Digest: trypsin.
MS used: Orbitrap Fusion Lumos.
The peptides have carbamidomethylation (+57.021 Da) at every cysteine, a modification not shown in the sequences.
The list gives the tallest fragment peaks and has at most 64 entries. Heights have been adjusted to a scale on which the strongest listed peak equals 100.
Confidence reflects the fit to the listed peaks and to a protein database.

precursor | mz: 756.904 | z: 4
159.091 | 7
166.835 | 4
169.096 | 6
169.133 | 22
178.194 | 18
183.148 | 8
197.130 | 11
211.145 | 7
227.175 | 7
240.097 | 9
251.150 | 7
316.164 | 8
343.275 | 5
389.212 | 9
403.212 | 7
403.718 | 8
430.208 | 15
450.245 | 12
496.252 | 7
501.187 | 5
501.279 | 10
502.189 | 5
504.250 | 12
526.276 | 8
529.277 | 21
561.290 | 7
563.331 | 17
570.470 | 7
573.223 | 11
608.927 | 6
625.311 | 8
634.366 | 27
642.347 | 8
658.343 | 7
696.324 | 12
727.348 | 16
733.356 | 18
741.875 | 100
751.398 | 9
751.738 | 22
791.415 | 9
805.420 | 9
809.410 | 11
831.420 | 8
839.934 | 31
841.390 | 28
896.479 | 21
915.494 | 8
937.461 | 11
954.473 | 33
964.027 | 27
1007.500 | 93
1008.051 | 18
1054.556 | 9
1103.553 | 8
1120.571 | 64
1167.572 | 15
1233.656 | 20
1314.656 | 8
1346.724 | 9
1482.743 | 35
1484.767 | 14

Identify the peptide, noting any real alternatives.
HIAQLAGNSDLILPVPAFNVINGGSHAGNK [very high, 99%]

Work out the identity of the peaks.
int(PA) = 169.096, int(PV-CO) = 169.133, int(LP-CO) = 183.148, int(PV) = 197.130, int(LP) = 211.145, int(LI) = 227.175, b2 = 251.150, int(PAF) = 316.164, y4 = 389.212, b8^2 = 403.212, int(PAFN) = 430.208, b4 = 450.245, b10^2 = 504.250, y5 = 526.276, int(PAFNV) = 529.277, b5 = 563.331, b6 = 634.366, y8 = 727.348, y15-NH3^2 = 733.356, y15^2 = 741.875, y16^2 = 791.415, b8 = 805.420, y17-NH3^2 = 831.420, y17^2 = 839.934, y9 = 841.390, y18^2 = 896.479, y10-NH3 = 937.461, y10 = 954.473, b10 = 1007.500, b11-NH3 = 1103.553, b11 = 1120.571, y12 = 1167.572, b12 = 1233.656, y13 = 1314.656, b13 = 1346.724, y15 = 1482.743